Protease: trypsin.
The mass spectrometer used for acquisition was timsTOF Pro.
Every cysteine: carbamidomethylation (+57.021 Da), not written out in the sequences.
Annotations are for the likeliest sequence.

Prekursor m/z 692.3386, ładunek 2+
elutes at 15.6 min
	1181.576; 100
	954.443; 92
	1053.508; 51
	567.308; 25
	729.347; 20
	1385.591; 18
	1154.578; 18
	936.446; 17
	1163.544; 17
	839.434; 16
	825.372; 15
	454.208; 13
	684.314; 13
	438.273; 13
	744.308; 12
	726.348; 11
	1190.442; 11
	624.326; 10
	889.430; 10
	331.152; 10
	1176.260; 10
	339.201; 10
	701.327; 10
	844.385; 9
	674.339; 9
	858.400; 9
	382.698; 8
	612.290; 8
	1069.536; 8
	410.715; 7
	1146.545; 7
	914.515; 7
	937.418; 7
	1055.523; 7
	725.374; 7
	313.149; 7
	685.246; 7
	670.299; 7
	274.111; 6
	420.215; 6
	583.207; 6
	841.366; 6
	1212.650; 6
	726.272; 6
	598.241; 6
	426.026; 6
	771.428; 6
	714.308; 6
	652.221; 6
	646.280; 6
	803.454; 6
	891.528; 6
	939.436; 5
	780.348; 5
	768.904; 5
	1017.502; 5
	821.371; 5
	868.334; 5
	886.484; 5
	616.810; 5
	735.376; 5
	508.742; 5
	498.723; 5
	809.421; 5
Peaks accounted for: 313.149 = y3-H2O, 331.152 = y3, 339.201 = b3, 438.273 = b4, 567.308 = b5, 612.290 = int. PQVEGT, 624.326 = b6, 725.374 = b7, 839.434 = b9, 936.446 = b10-H2O, 937.418 = b10-NH3, 954.443 = b10, 1053.508 = b11, 1163.544 = b12-H2O, 1181.576 = b12
Proposed sequence: LPQVEGTGGDVQPS
Chance of being right: 0.99
Share of listed intensity explained: 50%; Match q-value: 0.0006; Neutral mass: 1382.663 Da